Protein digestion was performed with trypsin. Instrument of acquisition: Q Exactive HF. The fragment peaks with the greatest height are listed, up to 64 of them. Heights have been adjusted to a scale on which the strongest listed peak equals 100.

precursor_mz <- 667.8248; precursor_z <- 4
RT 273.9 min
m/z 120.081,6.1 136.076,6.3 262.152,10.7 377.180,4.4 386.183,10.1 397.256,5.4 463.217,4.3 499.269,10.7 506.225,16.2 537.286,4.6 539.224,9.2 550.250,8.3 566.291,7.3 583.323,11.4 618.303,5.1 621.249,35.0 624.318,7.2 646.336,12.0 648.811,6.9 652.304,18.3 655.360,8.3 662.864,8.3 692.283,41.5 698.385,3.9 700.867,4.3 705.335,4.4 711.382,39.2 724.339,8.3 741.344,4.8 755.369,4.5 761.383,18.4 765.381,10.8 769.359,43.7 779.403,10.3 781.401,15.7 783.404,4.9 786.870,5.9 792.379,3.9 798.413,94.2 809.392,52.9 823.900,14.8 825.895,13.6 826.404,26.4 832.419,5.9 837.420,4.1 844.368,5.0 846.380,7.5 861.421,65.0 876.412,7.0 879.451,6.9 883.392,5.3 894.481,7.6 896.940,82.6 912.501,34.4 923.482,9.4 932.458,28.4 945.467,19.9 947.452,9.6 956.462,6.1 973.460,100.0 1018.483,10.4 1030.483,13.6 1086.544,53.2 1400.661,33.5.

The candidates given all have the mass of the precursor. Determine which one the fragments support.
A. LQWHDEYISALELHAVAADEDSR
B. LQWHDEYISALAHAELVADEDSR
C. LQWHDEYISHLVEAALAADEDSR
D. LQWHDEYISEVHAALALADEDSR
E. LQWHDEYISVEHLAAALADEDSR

The peptide is LQWHDEYISVEHLAAALADEDSR (E). Ion types: b and y; matched: 7 for A, 7 for B, 14 for C, 12 for D and 16 for E.

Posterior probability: 0.99
Peak labels:
- y2, 262.152
- y3, 377.180
- y4, 506.225
- y5, 621.249
- y6, 692.283
- y8, 876.412
- y9, 947.452
- y10, 1018.483
- y11 2+, 566.291
- y15 2+, 792.379
- b11, 1400.661
- b12 2+, 769.359
- b13 2+, 825.895
- b14 2+, 861.421
- b15 2+, 896.940
- b16 2+, 932.458
- immonium Y, 136.076
- b13 2+ iso1, 826.404